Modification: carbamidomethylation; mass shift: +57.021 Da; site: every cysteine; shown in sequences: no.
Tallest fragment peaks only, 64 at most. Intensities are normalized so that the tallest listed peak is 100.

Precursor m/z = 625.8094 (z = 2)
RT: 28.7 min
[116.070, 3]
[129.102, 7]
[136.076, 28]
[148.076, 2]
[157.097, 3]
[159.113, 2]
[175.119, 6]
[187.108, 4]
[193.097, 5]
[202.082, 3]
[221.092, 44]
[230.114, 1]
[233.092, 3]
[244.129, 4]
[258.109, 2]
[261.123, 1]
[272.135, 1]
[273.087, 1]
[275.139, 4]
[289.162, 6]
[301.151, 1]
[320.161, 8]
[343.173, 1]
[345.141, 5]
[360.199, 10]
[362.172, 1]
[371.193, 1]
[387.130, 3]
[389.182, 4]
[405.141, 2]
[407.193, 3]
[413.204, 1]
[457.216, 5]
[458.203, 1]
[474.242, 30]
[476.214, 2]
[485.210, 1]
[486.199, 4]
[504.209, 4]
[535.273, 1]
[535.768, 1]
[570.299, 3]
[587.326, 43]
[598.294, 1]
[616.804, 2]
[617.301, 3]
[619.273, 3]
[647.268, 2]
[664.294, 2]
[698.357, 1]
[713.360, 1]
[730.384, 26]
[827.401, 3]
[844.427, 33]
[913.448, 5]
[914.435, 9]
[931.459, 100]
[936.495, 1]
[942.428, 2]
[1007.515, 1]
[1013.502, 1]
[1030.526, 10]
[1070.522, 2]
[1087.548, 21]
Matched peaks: 175.119 (y1 +R) | 289.162 (y2 +N) | 360.199 (y3 +A) | 474.242 (y4 +N) | 587.326 (y5 +L) | 730.384 (y6 +E[Methyl]) | 844.427 (y7 +N) | 931.459 (y8 +S) | 1030.526 (y9 +V) | 1087.548 (y10 +G) | 221.092 (b2 +YG) | 320.161 (b3 +V) | 407.193 (b4 +S) | 664.294 (b6 +NE[Methyl]) | 272.135 (y2-17) | 343.173 (y3-17) | 457.216 (y4-17) | 570.299 (y5-17) | 713.360 (y6-17) | 827.401 (y7-17) | 913.448 (y8-18) | 914.435 (y8-17) | 1013.502 (y9-17) | 1070.522 (y10-17) | 535.273 (y10-18^2) | 535.768 (y10-17^2) | 389.182 (b4-18) | 504.209 (b5-17) | 647.268 (b6-17) | 193.097 (a2) | 616.804 (p-18^2) | 617.301 (p-17^2) | 129.102 (internal-GV-28) | 157.097 (internal-GV) | 159.113 (internal-VS-28) | 187.108 (internal-VS) | 202.082 (internal-SN) | 230.114 (internal-NE[Methyl]-28) | 244.129 (internal-GVS) | 258.109 (internal-NE[Methyl]) | 301.151 (internal-VSN) | 345.141 (internal-SNE[Methyl]) | 371.193 (internal-NE[Methyl]L) | 136.076 (imm. Y)
Best hit: YGVSNE[Methyl]LNANR
Conf.: strong, 90%
Elemental formula: C52H83N17O19; Backbone bonds with an ion: 10 of 10; Stretches of unproven order: none

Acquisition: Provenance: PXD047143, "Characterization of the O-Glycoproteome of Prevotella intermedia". Sample source (organism): Prevotella intermedia ATCC 25611 = DSM 20706. Sample details: strain: ATCC 25611. The peptides result from digestion with trypsin. Tandem mass spectra were obtained on Orbitrap Fusion Lumos.